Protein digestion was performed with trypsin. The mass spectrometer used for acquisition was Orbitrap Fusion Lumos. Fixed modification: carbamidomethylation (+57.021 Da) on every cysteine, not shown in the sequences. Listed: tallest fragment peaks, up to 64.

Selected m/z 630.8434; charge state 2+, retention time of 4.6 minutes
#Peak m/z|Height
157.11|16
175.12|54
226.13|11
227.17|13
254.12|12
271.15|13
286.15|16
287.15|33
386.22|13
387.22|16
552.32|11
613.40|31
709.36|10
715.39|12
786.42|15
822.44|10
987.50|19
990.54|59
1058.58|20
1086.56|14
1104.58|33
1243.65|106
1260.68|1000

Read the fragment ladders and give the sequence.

The precursor is at m/z 630.8434, its charge is 2+, and its neutral mass is 1259.672 Da.

y-ion ladder, read starting at the C-terminus, from H2O plus a proton (19.018):
y1 175.12: +156.10 = R
y? 709.36: +534.24 = a gap, not read here
y? 822.44: +113.08 = L/I
y? 990.54: +168.10 = tentatively A + P, order unknown
y? 1104.58: +114.04 = N
From the final y ion to the full peptide (MH+): 156.10 = R

b ladder (N-terminus first), start = proton (1.007):
b2 271.15: +270.14 = tentatively N + R, order unknown
b? 552.32: +281.17 = a gap, not read here
b? 715.39: +163.07 = Y
b? 786.42: +71.03 = A
b? 987.50: +201.08 = tentatively N + S, order unknown
b? 1086.56: +99.06 = V
MH+ less water exceeds the last b ion by 156.11, corresponding to R

Putting the steps together: RN[168.10]LYA[201.08]VR. This is not a full sequence. Leu and Ile weigh the same, so both are written L.

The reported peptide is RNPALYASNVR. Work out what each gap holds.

Gap 168.10 -> PA (168.090)
Gap 201.08 -> SN (201.075)
Total: 1259.673 Da calculated, 1259.672 Da from the precursor.

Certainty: firm
Fragment ions: precursor (1260.68); y9 (990.54); y1 (175.12); y10 (1104.58); a10 (1058.58); b9 (987.50); y1-H2O (157.11); b7 (786.42); b10 (1086.56); b2 (271.15); b2-NH3 (254.12); b6 (715.39); b5 (552.32); y6 (709.36); y7 (822.44)